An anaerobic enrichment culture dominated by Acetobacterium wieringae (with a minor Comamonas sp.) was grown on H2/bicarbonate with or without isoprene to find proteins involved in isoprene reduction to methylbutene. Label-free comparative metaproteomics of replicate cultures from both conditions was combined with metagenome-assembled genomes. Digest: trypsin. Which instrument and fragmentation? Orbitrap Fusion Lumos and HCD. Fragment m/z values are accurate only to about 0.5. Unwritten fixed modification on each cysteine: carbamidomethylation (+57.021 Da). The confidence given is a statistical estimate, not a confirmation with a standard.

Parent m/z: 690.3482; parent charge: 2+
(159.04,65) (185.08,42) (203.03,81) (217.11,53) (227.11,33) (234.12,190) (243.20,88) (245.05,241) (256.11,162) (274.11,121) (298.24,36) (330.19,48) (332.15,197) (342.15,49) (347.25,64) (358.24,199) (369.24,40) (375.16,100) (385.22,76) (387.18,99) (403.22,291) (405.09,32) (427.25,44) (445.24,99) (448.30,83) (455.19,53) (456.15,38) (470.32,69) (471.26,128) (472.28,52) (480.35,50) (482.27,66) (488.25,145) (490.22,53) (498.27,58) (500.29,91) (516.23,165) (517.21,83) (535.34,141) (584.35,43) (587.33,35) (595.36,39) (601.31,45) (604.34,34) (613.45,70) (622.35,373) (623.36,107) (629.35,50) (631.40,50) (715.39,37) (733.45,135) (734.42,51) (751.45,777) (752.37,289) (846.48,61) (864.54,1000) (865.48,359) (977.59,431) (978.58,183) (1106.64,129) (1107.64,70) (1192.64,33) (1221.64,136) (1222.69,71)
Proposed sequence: ASDELLESSTISK
Probability: 0.99
Next best: -
Elemental formula: C57H98N14O25 | Theoretical neutral mass: 1378.6828 Da | Precursor error: -0.7 ppm | Backbone bonds with an ion: 10 of 12 | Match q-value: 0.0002 | Observed mass: 1378.682 Da | Order not fixed by the main ion series: A1-S2, S12-K13
Ion assignments: b2 = 159.04, y2-NH3 = 217.11, y2 = 234.12, b3-H2O = 256.11, b3 = 274.11, y3-NH3 = 330.19, y3 = 347.25, a4 = 375.16, b4-H2O = 385.22, b4 = 403.22, y4 = 448.30, y9-H2O 2+ = 480.35, a5 = 488.25, b5-H2O = 498.27, b5 = 516.23, y5 = 535.34, a6 = 601.31, y6-H2O = 604.34, y6 = 622.35, y6 iso1 = 623.36, b6 = 629.35, y7-H2O = 733.45, y7 = 751.45, y7 iso1 = 752.37, y8-H2O = 846.48, y8 = 864.54, y8 iso1 = 865.48, y9 = 977.59, y9 iso1 = 978.58, y10 = 1106.64, y10 iso1 = 1107.64, y11 = 1221.64, y11 iso1 = 1222.69